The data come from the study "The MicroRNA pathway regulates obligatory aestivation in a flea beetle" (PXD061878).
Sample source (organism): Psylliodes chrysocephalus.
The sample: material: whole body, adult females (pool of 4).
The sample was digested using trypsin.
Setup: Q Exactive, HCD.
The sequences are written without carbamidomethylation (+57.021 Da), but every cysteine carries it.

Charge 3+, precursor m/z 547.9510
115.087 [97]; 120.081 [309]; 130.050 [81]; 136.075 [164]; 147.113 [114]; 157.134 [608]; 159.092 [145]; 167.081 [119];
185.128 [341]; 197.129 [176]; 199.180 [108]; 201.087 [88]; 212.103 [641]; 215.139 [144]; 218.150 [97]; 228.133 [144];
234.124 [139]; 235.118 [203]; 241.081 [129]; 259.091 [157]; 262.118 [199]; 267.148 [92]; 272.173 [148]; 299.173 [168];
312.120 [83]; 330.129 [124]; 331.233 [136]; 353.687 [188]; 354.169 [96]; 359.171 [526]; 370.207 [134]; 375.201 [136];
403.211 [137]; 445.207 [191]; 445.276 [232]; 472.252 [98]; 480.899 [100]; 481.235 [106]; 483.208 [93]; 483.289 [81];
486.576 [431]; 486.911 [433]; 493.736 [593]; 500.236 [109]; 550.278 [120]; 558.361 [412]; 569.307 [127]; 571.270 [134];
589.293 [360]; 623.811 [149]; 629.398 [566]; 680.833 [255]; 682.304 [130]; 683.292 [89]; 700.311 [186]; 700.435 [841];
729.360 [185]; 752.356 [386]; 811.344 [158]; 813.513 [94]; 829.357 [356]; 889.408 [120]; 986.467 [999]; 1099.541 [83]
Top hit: LAPNFLPHYWMPR (prob. 99%)
Modifications: none
Chemical formula: C80H112N20O16S
Intensity explained: 49%
Source protein: Asparagine synthetase [glutamine-hydrolyzing] (PSYICH_LOCUS772, A0A9P0CJG6)
Organism: Psylliodes chrysocephalus
Measured neutral mass: 1640.831 Da
Order not shown by the fragments: L1-A2, P12-R13
Identified fragments: 120.08 immonium F; 136.08 immonium Y; 157.13 a(2); 159.09 immonium W; 185.13 b(2); 272.17 y(2); 359.17 int(PNF); 375.20 int(NFL); 403.21 y(3); 445.21 y(6)²⁺; 472.25 int(PNFL); 486.58 y(11)³⁺; 486.91 y(11)³⁺+i; 493.74 y(7)²⁺; 550.28 y(8)²⁺; 569.31 int(PNFLP); 589.29 y(4); 623.81 y(9)²⁺; 680.83 y(10)²⁺; 729.36 y(11)²⁺; 752.36 y(5); 889.41 y(6); 986.47 y(7); 1099.54 y(8)